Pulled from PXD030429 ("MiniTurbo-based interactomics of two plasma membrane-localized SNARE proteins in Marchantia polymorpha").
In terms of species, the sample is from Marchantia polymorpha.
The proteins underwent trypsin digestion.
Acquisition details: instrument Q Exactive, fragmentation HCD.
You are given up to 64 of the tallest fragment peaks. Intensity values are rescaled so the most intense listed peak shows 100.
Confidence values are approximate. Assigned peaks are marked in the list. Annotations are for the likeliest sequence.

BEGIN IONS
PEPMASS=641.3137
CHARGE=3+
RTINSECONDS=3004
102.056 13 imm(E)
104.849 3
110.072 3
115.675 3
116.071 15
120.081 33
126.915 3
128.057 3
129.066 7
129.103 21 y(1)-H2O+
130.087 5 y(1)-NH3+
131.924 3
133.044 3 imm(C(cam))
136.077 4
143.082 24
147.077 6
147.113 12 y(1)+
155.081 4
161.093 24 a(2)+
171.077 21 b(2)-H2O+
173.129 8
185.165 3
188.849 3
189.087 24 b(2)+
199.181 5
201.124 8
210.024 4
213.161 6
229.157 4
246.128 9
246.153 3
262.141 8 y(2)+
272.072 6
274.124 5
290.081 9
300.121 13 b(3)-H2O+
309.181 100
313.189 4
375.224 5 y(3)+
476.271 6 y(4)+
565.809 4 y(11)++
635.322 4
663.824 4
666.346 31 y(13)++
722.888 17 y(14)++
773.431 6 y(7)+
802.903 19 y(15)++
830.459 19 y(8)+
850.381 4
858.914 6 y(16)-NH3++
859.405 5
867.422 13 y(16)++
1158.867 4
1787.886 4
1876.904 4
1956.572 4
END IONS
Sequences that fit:
1. STEC[+57.0215]ISNDGKGPSLTLDK, 99%
Modified residues: carbamidomethylation on C4; Calculated monoisotopic mass: 1920.9099 Da; Precursor mass error: +4.9 ppm; Intensity explained: 46%; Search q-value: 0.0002; Precursor neutral mass: 1920.919 Da; Residues whose order the peaks leave open: S1-T2, S6-N7, D8-K10, P12-L14